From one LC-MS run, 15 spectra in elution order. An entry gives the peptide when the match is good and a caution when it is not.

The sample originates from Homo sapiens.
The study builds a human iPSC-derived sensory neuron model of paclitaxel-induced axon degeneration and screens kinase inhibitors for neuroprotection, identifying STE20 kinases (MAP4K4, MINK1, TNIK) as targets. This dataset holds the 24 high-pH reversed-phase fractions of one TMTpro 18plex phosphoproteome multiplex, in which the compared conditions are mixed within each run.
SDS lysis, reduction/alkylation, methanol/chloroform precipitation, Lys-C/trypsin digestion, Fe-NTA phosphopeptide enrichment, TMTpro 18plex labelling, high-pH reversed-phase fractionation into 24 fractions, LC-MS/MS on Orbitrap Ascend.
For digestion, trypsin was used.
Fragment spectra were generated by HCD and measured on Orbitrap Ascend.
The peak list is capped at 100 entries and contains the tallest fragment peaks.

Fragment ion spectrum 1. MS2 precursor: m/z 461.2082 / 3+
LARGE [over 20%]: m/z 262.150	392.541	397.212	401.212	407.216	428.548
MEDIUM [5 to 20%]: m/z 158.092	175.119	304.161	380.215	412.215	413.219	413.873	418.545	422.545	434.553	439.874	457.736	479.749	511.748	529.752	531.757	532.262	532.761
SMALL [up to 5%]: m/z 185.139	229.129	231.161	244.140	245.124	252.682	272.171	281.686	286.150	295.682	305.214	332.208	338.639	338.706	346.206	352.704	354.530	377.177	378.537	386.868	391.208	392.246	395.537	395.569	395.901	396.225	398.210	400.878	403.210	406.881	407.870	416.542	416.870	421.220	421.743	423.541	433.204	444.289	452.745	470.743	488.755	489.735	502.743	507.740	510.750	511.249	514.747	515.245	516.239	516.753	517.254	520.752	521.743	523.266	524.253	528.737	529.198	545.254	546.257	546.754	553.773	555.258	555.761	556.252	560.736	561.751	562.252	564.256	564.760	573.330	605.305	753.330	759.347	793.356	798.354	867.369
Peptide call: [TMTpro]-RETS[Phospho]M[Oxidation]DSR, 90%; alternatively [TMTpro]-RET[Phospho]SM[Oxidation]DSR, 10%
These differ only in where the modification sits.
Formula: C44[13C]7H90N15[15N]2O23PS
Precursor error: -0.1 ppm
Species: Homo sapiens
Identified fragments, assuming the first: y2 = 262.150, parent-H3PO4+++ = 428.548, y1 = 175.119, parent-CH4SO+++ = 439.874, y1-NH3 = 158.092, b6-H3PO4++ = 511.748, y2-NH3 = 245.124, b2-NH3 = 573.330, b1++ = 231.161, y2-H2O = 244.140, cleaved tag = 305.214, y3 = 377.177, b7-H3PO4++ 13C = 555.761, b6++ = 560.736, b2++ = 295.682, b7-H3PO4++ = 555.258, b3++ = 346.206

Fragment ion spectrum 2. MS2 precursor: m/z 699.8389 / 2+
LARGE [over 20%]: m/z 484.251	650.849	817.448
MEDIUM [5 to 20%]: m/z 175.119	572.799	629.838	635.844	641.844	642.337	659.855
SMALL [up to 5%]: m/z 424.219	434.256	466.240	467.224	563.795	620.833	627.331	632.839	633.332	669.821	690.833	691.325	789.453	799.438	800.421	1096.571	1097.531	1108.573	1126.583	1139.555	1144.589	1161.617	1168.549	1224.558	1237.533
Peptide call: [TMTpro]-ERASS[Phospho]PPDR, 85%
Formula: C48[13C]7H93N16[15N]2O22P
Precursor error: +0.5 ppm
Species: Homo sapiens
Identified fragments: parent-H3PO4++ = 650.849, b5-H3PO4 = 817.448, y4 = 484.251, y1 = 175.119, b8-H3PO4 = 1126.583, parent-H2O++ = 690.833, y4-H2O = 466.240, parent-NH3++ = 691.325, b8 = 1224.558, b8-H3PO4++ = 563.795, b1 = 434.256, y4-NH3 = 467.224

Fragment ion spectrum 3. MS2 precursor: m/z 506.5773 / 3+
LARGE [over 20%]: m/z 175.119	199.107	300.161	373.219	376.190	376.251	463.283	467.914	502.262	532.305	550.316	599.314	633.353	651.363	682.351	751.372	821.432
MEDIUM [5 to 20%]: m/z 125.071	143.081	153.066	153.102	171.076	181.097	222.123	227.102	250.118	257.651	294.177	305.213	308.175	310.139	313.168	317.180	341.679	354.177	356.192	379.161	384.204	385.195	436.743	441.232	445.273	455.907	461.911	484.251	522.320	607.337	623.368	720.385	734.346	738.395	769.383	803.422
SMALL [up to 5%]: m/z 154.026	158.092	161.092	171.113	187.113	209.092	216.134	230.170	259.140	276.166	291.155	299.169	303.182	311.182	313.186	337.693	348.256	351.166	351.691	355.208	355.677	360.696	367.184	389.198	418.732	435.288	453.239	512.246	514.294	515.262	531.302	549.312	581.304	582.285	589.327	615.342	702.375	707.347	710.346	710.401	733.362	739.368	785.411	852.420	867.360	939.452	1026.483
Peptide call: [TMTpro]-ASSTST[Phospho]PEPTR, 99%
Formula: C53[13C]7H102N15[15N]2O26P
Precursor error: +0.4 ppm
Species: Homo sapiens
Identified fragments: y3 = 373.219, y5 = 599.314, b3 = 550.316, b3-H2O = 532.305, b2 = 463.283, b4 = 651.363, y5++ = 300.161, y6-H3PO4 = 682.351, b1 = 376.251, y4 = 502.262, b6-H3PO4 = 821.432, y1 = 175.119, b4-H2O = 633.353, PT internal = 199.107, y6-H3PO4++ = 341.679, PE internal = 227.102, y3-NH3 = 356.192, b2-H2O = 445.273, b5 = 738.395, b5-H2O = 720.385, a4 = 623.368, y4-H2O = 484.251, y7-H3PO4++ = 385.195, a3 = 522.320, PT-H2O internal = 181.097, y7-H3PO4 = 769.383, cleaved tag = 305.213, y2 = 276.166, a1 = 348.256, y5-H2O++ = 291.155, y3++ = 187.113, y1-NH3 = 158.092, y2-NH3 = 259.140, a2 = 435.288, y3-H2O = 355.208, a5 = 710.401, PE-H2O internal = 209.092, y7 = 867.360, PT-CO internal = 171.113, y5-NH3 = 582.285, y5-H2O = 581.304

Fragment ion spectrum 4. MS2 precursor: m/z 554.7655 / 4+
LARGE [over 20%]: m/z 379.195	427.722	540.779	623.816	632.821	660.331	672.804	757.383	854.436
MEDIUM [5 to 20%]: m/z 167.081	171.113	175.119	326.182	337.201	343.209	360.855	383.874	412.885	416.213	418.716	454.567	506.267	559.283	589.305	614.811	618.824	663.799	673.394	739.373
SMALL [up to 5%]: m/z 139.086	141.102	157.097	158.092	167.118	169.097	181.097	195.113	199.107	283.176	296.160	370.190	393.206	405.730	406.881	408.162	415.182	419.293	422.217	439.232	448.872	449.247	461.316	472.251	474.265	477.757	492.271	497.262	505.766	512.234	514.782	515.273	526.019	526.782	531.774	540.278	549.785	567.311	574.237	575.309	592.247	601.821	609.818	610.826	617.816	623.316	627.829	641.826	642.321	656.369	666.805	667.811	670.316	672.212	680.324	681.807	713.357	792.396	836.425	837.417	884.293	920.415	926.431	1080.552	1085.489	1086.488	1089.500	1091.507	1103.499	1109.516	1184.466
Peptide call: [TMTpro]-RPDHSGGS[Phospho]PSPPTSEPAR, 95%; alternatively [TMTpro]-RPDHSGGSPS[Phospho]PPTSEPAR, 5%
These differ only in where the modification sits.
Formula: C83[13C]7H144N27[15N]2O34P
Precursor error: -0.7 ppm
Species: Homo sapiens
Identified fragments, assuming the first: y8++ = 427.722, y7 = 757.383, b8-H3PO4++ = 540.779, b10-H2O++ = 672.804, y8 = 854.436, y7++ = 379.195, b10-H3PO4++ = 632.821, y6 = 660.331, y3 = 343.209, y5 = 559.283, b3++ = 337.201, b3 = 673.394, y1 = 175.119, b7++ = 506.267, y8-H2O++ = 418.716, y7-H2O = 739.373, b9-H3PO4++ = 589.305, y3-NH3 = 326.182, PT-CO internal = 171.113, b6++ = 477.757, PT internal = 199.107, y4 = 472.251, b1 = 461.316, PPTSE internal = 512.234, b4++ = 405.730, y6-H2O = 642.321, y8-H2O = 836.425, PPT internal = 296.160, PP internal = 195.113, y7-H2O++ = 370.190, y1-NH3 = 158.092, b5++ = 449.247, y8-NH3 = 837.417, b10++ = 681.807, PTSE internal = 415.182, PP-CO internal = 167.118, PA internal = 169.097, b3-NH3 = 656.369, PT-H2O internal = 181.097, b8-H3PO4 = 1080.552, b7-H2O++ = 497.262, PA-CO internal = 141.102

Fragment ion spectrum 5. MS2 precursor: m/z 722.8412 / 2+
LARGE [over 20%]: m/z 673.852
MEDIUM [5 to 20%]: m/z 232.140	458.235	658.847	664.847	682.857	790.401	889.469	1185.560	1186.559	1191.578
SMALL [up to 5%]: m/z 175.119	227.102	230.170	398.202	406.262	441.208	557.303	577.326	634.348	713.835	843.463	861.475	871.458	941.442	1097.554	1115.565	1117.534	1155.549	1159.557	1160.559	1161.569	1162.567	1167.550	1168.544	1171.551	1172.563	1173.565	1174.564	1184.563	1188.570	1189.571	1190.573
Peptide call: [TMTpro]-TGNGSS[Phospho]VPEGR, 50%; alternatively [TMTpro]-TGNGS[Phospho]SVPEGR, 45%
These differ only in where the modification sits.
Identified fragments, assuming the first: parent-H3PO4++ = 673.852, y4 = 458.235, y2 = 232.140, b7-H3PO4 = 889.469, b6-H3PO4 = 790.401, y5 = 557.303, y4-NH3 = 441.208, y1 = 175.119, y10-H3PO4 = 941.442, b4 = 634.348, b1 = 406.262, PE internal = 227.102, b9-H3PO4 = 1115.565, parent-H2O++ = 713.835, b3 = 577.326

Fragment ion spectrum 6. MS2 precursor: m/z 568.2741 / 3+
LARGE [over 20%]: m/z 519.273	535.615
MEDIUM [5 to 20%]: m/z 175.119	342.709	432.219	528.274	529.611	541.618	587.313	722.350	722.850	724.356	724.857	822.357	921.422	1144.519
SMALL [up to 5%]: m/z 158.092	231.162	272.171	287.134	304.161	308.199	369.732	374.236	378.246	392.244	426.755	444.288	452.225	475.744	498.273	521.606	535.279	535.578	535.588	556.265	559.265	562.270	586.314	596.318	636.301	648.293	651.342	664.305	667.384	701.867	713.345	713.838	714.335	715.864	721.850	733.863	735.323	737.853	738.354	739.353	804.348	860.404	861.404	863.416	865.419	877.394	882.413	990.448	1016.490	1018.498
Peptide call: [TMTpro]-RPGS[Phospho]VSSTDQER, 99%
Formula: C59[13C]7H113N20[15N]2O28P
Precursor error: -0.2 ppm
Species: Homo sapiens
Identified fragments: parent-H3PO4+++ = 535.615, y3 = 432.219, y1 = 175.119, b9-H3PO4++ = 587.313, b4-H3PO4++ = 342.709, y7 = 822.357, y11-H3PO4 = 1144.519, y8 = 921.422, y6 = 735.323, b11-H3PO4++ = 715.864, b5-H3PO4++ = 392.244, y1-NH3 = 158.092, b3++ = 308.199, b9++ = 636.301, parent-H2O+++ = 562.270, b10-H3PO4++ = 651.342, y5 = 648.293, y9-H3PO4 = 990.448, b1++ = 231.162, y7-H2O = 804.348, y2-NH3 = 287.134, b6-H2O++ = 475.744, y2 = 304.161

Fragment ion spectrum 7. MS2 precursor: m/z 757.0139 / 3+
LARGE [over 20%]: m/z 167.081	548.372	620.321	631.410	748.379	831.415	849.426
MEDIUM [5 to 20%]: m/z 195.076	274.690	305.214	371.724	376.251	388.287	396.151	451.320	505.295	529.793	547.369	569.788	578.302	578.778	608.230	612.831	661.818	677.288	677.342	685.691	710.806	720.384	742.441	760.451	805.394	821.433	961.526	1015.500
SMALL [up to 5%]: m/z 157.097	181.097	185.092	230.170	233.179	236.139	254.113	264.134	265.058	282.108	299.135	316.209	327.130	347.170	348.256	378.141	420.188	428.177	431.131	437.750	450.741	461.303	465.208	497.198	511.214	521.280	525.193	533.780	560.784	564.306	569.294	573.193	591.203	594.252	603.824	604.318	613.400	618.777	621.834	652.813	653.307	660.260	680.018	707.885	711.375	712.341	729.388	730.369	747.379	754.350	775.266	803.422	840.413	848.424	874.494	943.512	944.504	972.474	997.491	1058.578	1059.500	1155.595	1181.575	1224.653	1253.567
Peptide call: [TMTpro]-AEDGATPS[Phospho]PSNET[Phospho]PK[TMTpro], 99%
Formula: C77[13C]14H149N19[15N]4O39P2
Precursor error: -0.5 ppm
Species: Homo sapiens
Identified fragments: y2 = 548.372, b6 = 849.426, b5 = 748.379, b6-H2O = 831.415, PS-H2O internal = 167.081, b3 = 620.321, y3-H3PO4 = 631.410, b4 = 677.342, y1 = 451.320, b8-H3PO4 = 1015.500, a5 = 720.384, a6 = 821.433, y9-H3PO4++ = 661.818, y7-H3PO4++ = 529.793, b1 = 376.251, y4-H3PO4 = 760.451, y2++ = 274.690, b2 = 505.295, y7++ = 578.778, y6-H3PO4 = 961.526, y9++ = 710.806, cleaved tag = 305.214, PS[Phospho] internal = 265.058, y3-H3PO4++ = 316.209, y5-H3PO4 = 874.494, y4-H2O = 840.413, y7-H3PO4 = 1058.578, y6 = 1059.500, y5 = 972.474, y5-H3PO4++ = 437.750, a1 = 348.256, PSN internal = 299.135, y10-H3PO4++ = 712.341, y3-H2O = 711.375, y3 = 729.388, PSNE internal = 428.177, PS internal = 185.092, b5-H2O = 730.369, PS-CO internal = 157.097

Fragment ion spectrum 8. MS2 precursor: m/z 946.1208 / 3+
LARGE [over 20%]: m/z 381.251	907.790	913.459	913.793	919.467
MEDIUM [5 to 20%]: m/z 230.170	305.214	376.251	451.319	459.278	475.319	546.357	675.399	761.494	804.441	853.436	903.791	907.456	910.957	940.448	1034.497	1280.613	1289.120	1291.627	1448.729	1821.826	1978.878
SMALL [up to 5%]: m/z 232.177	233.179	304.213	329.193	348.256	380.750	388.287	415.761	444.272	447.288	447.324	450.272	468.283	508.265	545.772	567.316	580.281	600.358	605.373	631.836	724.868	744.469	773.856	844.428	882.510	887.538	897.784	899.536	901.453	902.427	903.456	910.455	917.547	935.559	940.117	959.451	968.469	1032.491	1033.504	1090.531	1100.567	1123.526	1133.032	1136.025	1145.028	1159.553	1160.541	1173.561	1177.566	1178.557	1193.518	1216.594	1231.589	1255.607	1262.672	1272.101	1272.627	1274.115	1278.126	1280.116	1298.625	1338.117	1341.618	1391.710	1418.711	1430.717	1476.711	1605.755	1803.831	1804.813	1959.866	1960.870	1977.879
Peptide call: [TMTpro]-AVAEEDNGSIGEETDSS[Phospho]PGRK[TMTpro], 98%
Formula: C101[13C]14H189N28[15N]4O48P
Precursor error: -0.5 ppm
Species: Homo sapiens
Identified fragments: parent-H3PO4+++ 13C = 913.793, y4++ = 381.251, parent-H3PO4+++ = 913.459, b6 = 919.467, b1 = 376.251, b2 = 475.319, y6-H3PO4++ = 459.278, parent-NH3+++ = 940.448, y4 = 761.494, b4 = 675.399, b3 = 546.357, y1 = 451.319, y14-H3PO4++ = 853.436, b5 = 804.441, b15 = 1821.826, b17-H3PO4 13C = 1978.878, cleaved tag = 305.214, y11-H3PO4 = 1448.729, y15-H3PO4++ 13C = 910.957, a1 = 348.256, b17-H3PO4 = 1977.879, b9 = 1177.566, b10-H2O = 1272.627, y14++ = 902.427, y6-H3PO4 = 917.547, parent-H2O+++ = 940.117, b7 = 1033.504, b6-H2O = 901.453, y6++ = 508.265, y11-H3PO4++ = 724.868, b12 = 1476.711, b9-NH3 = 1160.541, y8-H3PO4++ = 567.316, b9-H2O = 1159.553, y15++ = 959.451, y15-H3PO4++ = 910.455, y4-NH3 = 744.469, b15-NH3 = 1804.813, y9-H3PO4 = 1262.672, y9-H3PO4++ = 631.836, b8 = 1090.531, y11++ = 773.856, y5-H3PO4++ = 415.761, a2 = 447.324, y2++ = 304.213, b13 = 1605.755, y14 = 1803.831, b20++ = 1193.518, y17-H3PO4++ = 1032.491, y10-H3PO4 = 1391.710, y8 = 1231.589

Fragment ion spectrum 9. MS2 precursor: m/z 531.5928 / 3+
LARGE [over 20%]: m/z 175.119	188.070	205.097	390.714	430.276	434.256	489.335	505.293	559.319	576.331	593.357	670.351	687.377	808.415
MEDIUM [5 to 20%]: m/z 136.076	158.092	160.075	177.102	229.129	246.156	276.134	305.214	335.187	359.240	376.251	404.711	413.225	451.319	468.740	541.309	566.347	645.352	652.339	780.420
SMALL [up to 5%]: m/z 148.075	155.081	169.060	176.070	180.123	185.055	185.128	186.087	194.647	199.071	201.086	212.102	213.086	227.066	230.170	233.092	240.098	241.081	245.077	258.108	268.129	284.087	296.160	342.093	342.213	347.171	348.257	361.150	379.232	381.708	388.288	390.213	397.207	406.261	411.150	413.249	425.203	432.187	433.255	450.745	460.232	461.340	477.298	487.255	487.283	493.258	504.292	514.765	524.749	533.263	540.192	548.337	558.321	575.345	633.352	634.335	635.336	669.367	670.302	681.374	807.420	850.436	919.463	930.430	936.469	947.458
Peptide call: [TMTpro]-EAAS[Phospho]YQEALAR, 99%
Formula: C59[13C]7H107N16[15N]2O25P
Precursor error: -0.1 ppm
Species: Homo sapiens
Identified fragments: y5 = 559.319, y4 = 430.276, b2 = 505.293, y6-NH3 = 670.351, b5-H3PO4 = 808.415, y6 = 687.377, b3 = 576.331, b1 = 434.256, y1 = 175.119, y3 = 359.240, y2 = 246.156, b4-H3PO4 = 645.352, Imm-Y = 136.076, y2-NH3 = 229.129, y6-H2O++ = 335.187, cleaved tag = 305.214, y5-H2O = 541.309, y1-NH3 = 158.092, a2 = 477.298, a3 = 548.337, a1 = 406.261, y6-H2O = 669.367, y3-NH3 = 342.213, QE internal = 258.108, b6-H3PO4 = 936.469, y8-H3PO4 = 919.463, EA internal = 201.086, AL internal = 185.128, b3-H2O = 558.321, b2-H2O = 487.283, y4-NH3 = 413.249, y8-H3PO4++ = 460.232, y7 = 850.436, QE-H2O internal = 240.098, y3++ = 180.123

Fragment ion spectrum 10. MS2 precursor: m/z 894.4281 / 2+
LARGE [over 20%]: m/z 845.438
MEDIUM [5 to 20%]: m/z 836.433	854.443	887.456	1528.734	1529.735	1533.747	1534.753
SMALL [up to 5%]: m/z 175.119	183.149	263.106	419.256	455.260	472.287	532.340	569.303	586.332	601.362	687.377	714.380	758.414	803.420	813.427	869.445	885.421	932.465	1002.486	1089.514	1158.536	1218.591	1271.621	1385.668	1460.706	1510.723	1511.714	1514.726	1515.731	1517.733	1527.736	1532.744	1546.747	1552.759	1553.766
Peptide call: [TMTpro]-NLS[Phospho]SDEATNPISR, 98%
Formula: C64[13C]7H120N19[15N]2O30P
Precursor error: -0.4 ppm
Species: Homo sapiens
Identified fragments: parent-H3PO4++ = 845.438, y8 = 887.456, y10 = 1089.514, b1 = 419.256, y4 = 472.287, y7 = 758.414, y12-H3PO4 = 1271.621, b5-H3PO4 = 803.420, y11-H3PO4 = 1158.536, b9-H3PO4 = 1218.591, y1 = 175.119, b3-H3PO4 = 601.362, y8-H2O = 869.445, parent-H2O++ = 885.421, b2 = 532.340, y4-NH3 = 455.260, y5 = 586.332, b6-H3PO4 = 932.465, y6 = 687.377, y5-NH3 = 569.303, y9 = 1002.486

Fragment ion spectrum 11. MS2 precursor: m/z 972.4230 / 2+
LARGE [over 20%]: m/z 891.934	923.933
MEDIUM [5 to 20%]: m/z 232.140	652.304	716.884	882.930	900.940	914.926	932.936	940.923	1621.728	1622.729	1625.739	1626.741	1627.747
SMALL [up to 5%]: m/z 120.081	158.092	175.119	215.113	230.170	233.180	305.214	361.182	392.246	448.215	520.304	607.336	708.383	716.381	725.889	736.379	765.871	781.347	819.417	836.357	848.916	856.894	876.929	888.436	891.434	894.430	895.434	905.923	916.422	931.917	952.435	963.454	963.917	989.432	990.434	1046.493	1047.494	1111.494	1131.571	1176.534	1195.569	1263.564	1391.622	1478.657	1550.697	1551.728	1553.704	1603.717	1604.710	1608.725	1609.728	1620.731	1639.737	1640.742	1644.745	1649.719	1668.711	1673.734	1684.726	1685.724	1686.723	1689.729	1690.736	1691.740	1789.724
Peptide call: [TMTpro]-SQSEM[Oxidation]S[Phospho]LEGFSEGR, 90%
Formula: C70[13C]7H124N19[15N]2O33PS
Precursor error: +0.5 ppm
Species: Homo sapiens
Identified fragments: y6 = 652.304, y2 = 232.140, parent-NH3++ = 963.917, b1 = 392.246, b4 = 736.379, b2 = 520.304, y8 = 894.430, y1 = 175.119, y7 = 781.347, y4 = 448.215, cleaved tag = 305.214, b3 = 607.336, a4 = 708.383, y9-H3PO4 = 963.454, b6-H3PO4 = 952.435, y1-NH3 = 158.092, Imm-F = 120.081, y3 = 361.182, y2-NH3 = 215.113, b5-CH4SO = 819.417

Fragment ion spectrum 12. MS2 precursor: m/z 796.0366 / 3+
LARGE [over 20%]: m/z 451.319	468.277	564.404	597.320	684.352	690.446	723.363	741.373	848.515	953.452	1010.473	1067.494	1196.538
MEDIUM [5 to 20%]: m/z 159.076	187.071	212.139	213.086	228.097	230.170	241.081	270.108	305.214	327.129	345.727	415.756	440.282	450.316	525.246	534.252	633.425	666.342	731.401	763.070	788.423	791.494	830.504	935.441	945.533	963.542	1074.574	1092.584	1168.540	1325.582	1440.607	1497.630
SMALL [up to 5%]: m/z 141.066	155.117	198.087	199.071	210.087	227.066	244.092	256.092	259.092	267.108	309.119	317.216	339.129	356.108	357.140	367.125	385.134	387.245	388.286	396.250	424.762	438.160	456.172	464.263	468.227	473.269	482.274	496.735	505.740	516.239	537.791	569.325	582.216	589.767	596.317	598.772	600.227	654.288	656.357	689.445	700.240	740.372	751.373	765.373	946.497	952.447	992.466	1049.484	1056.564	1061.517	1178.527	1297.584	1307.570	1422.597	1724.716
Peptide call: [TMTpro]-YESGPDGGEEDGTGS[Phospho]LK[TMTpro], 99%
Formula: C85[13C]14H155N20[15N]4O41P
Precursor error: +0.4 ppm
Species: Homo sapiens
Identified fragments: y1 = 451.319, y4-H3PO4 = 690.446, b4 = 741.373, b6 = 953.452, b2 = 597.320, b3 = 684.352, b9 = 1196.538, b1 = 468.277, b7 = 1010.473, b8 = 1067.494, y6-H3PO4 = 848.515, b4-H2O = 723.363, y2 = 564.404, y3-H3PO4 = 633.425, y7-H3PO4 = 963.542, b11 = 1440.607, b10 = 1325.582, y4-H3PO4++ = 345.727, PD internal = 213.086, GPD internal = 270.108, y5-H3PO4 = 791.494, cleaved tag = 305.214, y8-H3PO4 = 1092.584, b3-H2O = 666.342, GE internal = 187.071, a1 = 440.282, GT internal = 159.076, y4 = 788.423, y3 = 731.401, b12 = 1497.630, a9 = 1168.540, b6-H2O = 935.441, GPDG internal = 327.129, EE-H2O internal = 241.081, GGE internal = 244.092, b9-H2O = 1178.527, y6-H3PO4++ = 424.762, PDGGE internal = 456.172, b8-H2O = 1049.484, SGPD internal = 357.140, a2 = 569.325, EE internal = 259.092, b11-H2O = 1422.597, GT-H2O internal = 141.066, a3 = 656.357, b15-H3PO4 = 1724.716, y5-H3PO4++ = 396.250, b7-H2O = 992.466, y6 = 946.497, y7-H3PO4++ = 482.274, y3-H3PO4++ = 317.216, y7 = 1061.517, a10 = 1297.584, b10-H2O = 1307.570

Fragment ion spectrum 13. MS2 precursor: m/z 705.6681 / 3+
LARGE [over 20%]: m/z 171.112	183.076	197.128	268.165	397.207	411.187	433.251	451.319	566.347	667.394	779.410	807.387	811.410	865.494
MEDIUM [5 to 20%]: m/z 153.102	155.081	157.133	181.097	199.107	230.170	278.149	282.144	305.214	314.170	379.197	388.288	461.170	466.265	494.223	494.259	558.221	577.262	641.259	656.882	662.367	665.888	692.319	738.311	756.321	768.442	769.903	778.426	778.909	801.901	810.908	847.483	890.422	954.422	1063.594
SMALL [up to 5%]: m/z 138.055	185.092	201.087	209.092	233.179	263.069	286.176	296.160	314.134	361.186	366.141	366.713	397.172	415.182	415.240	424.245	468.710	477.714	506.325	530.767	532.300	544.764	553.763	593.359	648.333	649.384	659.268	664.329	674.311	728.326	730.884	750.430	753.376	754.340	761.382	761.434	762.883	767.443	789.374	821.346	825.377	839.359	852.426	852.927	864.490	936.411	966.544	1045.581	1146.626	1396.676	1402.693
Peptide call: [Acetyl]-SALT[Phospho]PPTDM[Oxidation]PTPTTDK[TMTpro], 55%; alternatively [Acetyl]-SALTPPT[Phospho]DM[Oxidation]PTPTTDK[TMTpro], 40%
These differ only in where the modification sits.
Species: Homo sapiens
Identified fragments, assuming the first: y5 = 865.494, y3 = 667.394, y1 = 451.319, PT-CO internal = 171.112, b2-H2O = 183.076, y2 = 566.347, b4-H3PO4 = 397.207, y12-CH4SO++ 13C = 779.410, y12++ 13C = 811.410, b8-H3PO4 = 807.387, PPTD internal = 411.187, y5++ = 433.251, y4 = 768.442, y12-CH4SO++ = 778.909, PT-H2O internal = 181.097, b9-H3PO4 = 954.422, y12++ = 810.908, PT internal = 199.107, PPTDM[Oxidation] internal = 558.221, y7 = 1063.594, b5-H3PO4 = 494.259, y5-H2O = 847.483, y12-H2O++ = 801.901, PTDM[Oxidation] internal = 461.170, b3 = 314.170, cleaved tag = 305.214, a3 = 286.176, PTD internal = 314.134, b2 = 201.087, y6 = 966.544, ALT[Phospho] internal = 366.141, PTTD internal = 415.182, b3-H2O = 296.160, y11-H2O++ = 753.376, y7-H2O = 1045.581, y5-H2O++ = 424.245, y13-H3PO4++ 13C = 852.927, y4-H2O = 750.430, y8-CH4SO = 1146.626, PTDM[Oxidation]PT internal = 659.268, DM[Oxidation] internal = 263.069, y7++ = 532.300, y3-H2O = 649.384, y13-H3PO4++ = 852.426

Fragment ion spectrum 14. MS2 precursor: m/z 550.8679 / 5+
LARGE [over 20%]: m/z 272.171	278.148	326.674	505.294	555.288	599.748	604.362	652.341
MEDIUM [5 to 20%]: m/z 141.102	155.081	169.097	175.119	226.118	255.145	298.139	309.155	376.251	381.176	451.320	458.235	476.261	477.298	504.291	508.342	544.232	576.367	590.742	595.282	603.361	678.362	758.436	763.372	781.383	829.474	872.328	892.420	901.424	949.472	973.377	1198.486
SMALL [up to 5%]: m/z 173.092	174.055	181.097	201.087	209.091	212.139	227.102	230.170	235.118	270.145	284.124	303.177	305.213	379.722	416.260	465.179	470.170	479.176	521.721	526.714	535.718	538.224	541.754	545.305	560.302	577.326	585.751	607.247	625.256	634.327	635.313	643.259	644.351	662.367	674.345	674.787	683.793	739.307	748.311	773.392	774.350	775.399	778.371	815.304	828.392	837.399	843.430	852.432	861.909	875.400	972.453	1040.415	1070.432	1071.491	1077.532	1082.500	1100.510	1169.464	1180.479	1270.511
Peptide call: [TMTpro]-AEVPGATGGDS[Phospho]PHLQPAEPPGEPR, 95%
Formula: C109[13C]7H182N31[15N]2O42P
Precursor error: -0.1 ppm
Species: Homo sapiens
Identified fragments: b3 = 604.362, b2 = 505.294, y5 = 555.288, y6++ = 326.674, y6 = 652.341, y2 = 272.171, y5++ = 278.148, PAE internal = 298.139, y4 = 458.235, b5 = 758.436, PG internal = 155.081, a3 = 576.367, b1 = 376.251, QP internal = 226.118, PA internal = 169.097, y9 = 949.472, EPPG internal = 381.176, PA-CO internal = 141.102, b6 = 829.474, y7 = 781.383, y2-NH3 = 255.145, b15-H2O++ = 892.420, b15++ = 901.424, y1 = 175.119, y7-H2O = 763.372, a2 = 477.298, PHLQ internal = 476.261, PGE internal = 284.124, PH internal = 235.118, cleaved tag = 305.213, AE internal = 201.087, EP-H2O internal = 209.091, y6-H2O = 634.327, y17-H3PO4++ = 861.909, EP internal = 227.102, y10 = 1077.532, b14++ = 837.399, y6-NH3 = 635.313, PHLQPA internal = 644.351, b14-H2O++ = 828.392, AT internal = 173.092

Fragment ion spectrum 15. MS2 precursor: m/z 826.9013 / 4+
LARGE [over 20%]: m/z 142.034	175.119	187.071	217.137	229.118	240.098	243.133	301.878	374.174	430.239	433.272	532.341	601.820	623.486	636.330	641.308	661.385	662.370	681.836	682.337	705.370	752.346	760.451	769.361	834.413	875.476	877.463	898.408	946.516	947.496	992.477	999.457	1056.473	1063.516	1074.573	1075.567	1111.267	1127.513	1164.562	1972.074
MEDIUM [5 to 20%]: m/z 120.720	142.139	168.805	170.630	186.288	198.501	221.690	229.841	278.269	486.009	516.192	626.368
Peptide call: [TMTpro]-QVEVDAQQC[Carbamidomethyl]MLEILDTAGTEQFTAM[Oxidation]R, 99%
Formula: C132[13C]7H227N35[15N]2O49S3
Precursor error: +0.5 ppm
Identified fragments: b3 = 661.385, b5 = 875.476, y9 = 1056.473, b2 = 532.341, b4 = 760.451, y9-CH4SO = 992.477, b1 = 433.272, y10-CH4SO = 1063.516, y7 = 898.408, b6 = 946.516, y1 = 175.119, y4-CH4SO = 430.239, MLE internal = 374.174, LE internal = 243.133, b7 13C = 1075.567, y5 = 641.308, y6-CH4SO = 705.370, y8 = 999.457, y10 = 1127.513, b7 = 1074.573, y6 = 769.361, DA internal = 187.071, y11-CH4SO = 1164.562, y6-NH3 = 752.346, VE internal = 229.118, y7-CH4SO = 834.413